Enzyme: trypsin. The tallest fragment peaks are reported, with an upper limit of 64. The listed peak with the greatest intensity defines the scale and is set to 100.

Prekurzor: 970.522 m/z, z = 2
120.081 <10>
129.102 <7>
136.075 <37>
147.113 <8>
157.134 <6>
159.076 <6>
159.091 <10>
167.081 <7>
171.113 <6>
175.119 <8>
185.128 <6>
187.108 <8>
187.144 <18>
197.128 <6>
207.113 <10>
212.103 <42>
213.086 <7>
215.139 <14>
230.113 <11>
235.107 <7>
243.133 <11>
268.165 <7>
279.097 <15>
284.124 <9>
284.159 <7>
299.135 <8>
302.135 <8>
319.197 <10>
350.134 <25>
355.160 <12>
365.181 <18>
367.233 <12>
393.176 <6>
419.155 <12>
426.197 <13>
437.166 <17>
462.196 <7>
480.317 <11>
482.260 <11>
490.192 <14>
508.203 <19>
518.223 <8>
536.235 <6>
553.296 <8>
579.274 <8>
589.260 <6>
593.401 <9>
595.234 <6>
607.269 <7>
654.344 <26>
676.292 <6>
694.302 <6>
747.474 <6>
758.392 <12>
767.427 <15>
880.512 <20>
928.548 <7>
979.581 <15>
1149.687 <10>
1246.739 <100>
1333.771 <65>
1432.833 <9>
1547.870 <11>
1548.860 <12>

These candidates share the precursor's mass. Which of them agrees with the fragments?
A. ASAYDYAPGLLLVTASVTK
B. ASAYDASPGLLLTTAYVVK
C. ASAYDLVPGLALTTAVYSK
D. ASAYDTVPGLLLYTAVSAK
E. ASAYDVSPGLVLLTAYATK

E; ASAYDVSPGLVLLTAYATK. Per candidate, the matched b and y ions number 7 for A, 7 for B, 7 for C, 7 for D and 19 for E.

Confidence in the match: 0.99
Explained peaks:
- y1-H2O, 129.10
- Y immonium, 136.08
- y1, 147.11
- b2, 159.08
- int GL, 171.11
- int VS, 187.11
- int LT-CO, 187.14
- int LT-H2O, 197.13
- int AY-CO, 207.11
- b3-H2O, 212.10
- int LT, 215.14
- b3, 230.11
- int AY, 235.11
- int PGL, 268.17
- int YD, 279.10
- int DVS-H2O, 284.12
- int VSP, 284.16
- int DVS, 302.14
- y3, 319.20
- int AYD, 350.13
- a4, 365.18
- int PGLV, 367.23
- b4, 393.18
- int SAYD, 437.17
- int PGLVL, 480.32
- y4, 482.26
- b5-H2O, 490.19
- b5, 508.20
- y5, 553.30
- a6, 579.27
- b6-H2O, 589.26
- int PGLVLL, 593.40
- b6, 607.27
- y6, 654.34
- b7-H2O, 676.29
- b7, 694.30
- y7, 767.43
- y8, 880.51
- y9, 979.58
- y11, 1149.69
- y12, 1246.74
- y13, 1333.77
- y14, 1432.83
- y15, 1547.87
- y15+i, 1548.86